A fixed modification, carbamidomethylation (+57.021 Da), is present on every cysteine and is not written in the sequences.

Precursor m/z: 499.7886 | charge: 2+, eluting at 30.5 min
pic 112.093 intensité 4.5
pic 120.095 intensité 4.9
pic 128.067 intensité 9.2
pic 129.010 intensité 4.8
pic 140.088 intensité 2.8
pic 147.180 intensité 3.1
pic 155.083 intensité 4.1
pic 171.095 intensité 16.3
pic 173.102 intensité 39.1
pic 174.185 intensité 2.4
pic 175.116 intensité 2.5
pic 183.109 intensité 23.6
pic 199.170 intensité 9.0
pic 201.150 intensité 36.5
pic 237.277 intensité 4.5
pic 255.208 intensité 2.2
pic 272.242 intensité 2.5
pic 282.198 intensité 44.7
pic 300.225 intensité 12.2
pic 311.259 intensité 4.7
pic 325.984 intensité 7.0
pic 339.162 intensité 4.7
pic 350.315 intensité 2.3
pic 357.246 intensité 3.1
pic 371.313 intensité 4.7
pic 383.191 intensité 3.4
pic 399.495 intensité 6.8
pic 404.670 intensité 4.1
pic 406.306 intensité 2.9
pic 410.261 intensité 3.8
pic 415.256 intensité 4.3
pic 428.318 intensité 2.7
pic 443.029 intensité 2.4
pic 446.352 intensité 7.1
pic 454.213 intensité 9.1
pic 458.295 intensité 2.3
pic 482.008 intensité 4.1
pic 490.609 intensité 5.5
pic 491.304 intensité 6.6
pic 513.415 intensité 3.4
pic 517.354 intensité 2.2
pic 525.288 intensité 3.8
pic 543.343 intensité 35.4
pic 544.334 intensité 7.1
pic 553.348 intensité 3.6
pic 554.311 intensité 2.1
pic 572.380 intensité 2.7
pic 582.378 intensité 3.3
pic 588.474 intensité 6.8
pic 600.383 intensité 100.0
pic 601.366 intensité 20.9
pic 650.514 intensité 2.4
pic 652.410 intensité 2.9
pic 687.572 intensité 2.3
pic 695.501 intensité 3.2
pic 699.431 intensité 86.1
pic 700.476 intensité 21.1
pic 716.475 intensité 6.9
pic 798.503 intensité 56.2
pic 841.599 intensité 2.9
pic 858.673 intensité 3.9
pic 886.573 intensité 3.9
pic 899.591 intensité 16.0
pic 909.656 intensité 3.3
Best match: VTVVGPPMAK, probability 0.60
Ion assignments: no assignments

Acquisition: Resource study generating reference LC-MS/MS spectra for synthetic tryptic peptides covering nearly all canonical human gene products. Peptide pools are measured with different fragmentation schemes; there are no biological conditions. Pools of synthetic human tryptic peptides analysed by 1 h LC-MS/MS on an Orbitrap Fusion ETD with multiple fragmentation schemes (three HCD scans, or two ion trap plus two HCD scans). Sample conditions: run type: standard. Fragmentation by HCD. Sample: chemically synthesised peptides.